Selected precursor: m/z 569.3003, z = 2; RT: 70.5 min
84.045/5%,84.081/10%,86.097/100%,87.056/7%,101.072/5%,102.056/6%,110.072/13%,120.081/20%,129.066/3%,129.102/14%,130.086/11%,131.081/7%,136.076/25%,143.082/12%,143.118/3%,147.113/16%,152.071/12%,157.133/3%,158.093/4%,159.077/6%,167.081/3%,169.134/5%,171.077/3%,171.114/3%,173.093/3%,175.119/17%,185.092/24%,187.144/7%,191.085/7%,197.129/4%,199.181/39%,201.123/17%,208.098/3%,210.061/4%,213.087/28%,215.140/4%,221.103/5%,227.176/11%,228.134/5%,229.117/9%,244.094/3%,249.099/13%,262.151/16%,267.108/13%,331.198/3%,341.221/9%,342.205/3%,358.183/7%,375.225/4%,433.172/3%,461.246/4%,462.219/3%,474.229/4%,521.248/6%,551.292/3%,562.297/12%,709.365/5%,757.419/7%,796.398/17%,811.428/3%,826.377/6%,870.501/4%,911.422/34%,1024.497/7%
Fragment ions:
86.097	immonium L/I
199.181	a2
911.422	y8
120.081	immonium F
175.119	y1
201.123	int LD-CO
796.398	y7
562.297	y5
227.176	b2
229.117	int LD
1024.497	y9
131.081	int TG-CO
159.077	int TG
84.045	immonium Q-NH3
101.072	immonium Q
709.365	y6
158.093	y1-NH3
461.246	y4
342.205	b3
Leading candidate: ILDSFTGTQR - very strong
Calculated monoisotopic mass: 1136.5826 Da
Mass error: +3.0 ppm
Bonds covered: 7 of 9
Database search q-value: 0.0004
Taxon: Caenorhabditis elegans
Precursor neutral mass: 1136.586 Da
Stretches of unproven order: G7-Q9

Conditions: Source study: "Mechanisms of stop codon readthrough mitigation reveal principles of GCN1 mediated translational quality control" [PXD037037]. Species in the dataset: Caenorhabditis elegans and Homo sapiens. The digestion used trypsin. Fragmentation was carried out by HCD, with Q Exactive HF as the instrument.